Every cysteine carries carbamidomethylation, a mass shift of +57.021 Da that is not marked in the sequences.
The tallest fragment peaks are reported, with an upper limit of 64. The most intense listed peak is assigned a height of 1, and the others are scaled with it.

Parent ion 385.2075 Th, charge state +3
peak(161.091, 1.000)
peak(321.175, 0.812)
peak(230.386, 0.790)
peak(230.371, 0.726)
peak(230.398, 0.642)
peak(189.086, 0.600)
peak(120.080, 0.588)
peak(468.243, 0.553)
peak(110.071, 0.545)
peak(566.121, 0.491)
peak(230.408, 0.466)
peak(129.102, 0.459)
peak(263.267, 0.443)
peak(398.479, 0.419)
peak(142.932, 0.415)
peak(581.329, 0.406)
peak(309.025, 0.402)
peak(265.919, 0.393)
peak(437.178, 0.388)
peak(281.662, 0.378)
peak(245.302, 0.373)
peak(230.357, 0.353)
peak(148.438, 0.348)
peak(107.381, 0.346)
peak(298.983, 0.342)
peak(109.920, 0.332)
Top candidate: KKYVDAETSL
Conf.: 0.60
Other possibilities: none in contention
Fragment annotation: 129.102 (b2^2); 468.243 (b8^2)

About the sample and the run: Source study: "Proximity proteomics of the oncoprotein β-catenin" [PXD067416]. The sample material stems from Homo sapiens. Sample conditions: strain: HEK293T; material: cells, streptavidin pull-down of biotinylated proteins; treatment: biotin; dose: 500 µM biotin; time: 0.5 h biotin labelling; medium: DMEM with 10% fetal bovine serum. The sample was digested using trypsin. Instrument: LTQ Orbitrap Velos; fragmentation: HCD.